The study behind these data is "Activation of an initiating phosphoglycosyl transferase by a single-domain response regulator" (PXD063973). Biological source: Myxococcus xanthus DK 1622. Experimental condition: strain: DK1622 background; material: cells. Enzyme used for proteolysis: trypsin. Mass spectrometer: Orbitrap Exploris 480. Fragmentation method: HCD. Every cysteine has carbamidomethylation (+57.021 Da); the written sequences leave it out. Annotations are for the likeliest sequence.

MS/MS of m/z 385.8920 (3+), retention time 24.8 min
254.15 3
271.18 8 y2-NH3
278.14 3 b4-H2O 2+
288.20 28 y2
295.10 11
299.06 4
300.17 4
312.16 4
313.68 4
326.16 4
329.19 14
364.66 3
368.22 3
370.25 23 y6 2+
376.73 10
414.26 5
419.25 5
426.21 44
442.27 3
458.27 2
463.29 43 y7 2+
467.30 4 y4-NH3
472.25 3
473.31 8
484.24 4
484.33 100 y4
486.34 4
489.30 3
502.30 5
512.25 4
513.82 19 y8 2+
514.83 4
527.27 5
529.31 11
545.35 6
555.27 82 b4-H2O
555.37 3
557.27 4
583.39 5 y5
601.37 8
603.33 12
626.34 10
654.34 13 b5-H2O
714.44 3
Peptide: ETWRVPVLR (99%)
Elemental formula: C53H86N16O13
Calculated monoisotopic mass: 1154.6560 Da
Precursor mass error: -1.6 ppm
Intensity explained: 60%
Backbone bonds with an ion: 6 of 8
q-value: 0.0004
Protein's organism: Myxococcus xanthus
Order not fixed by the main ion series: P6-V7, L8-R9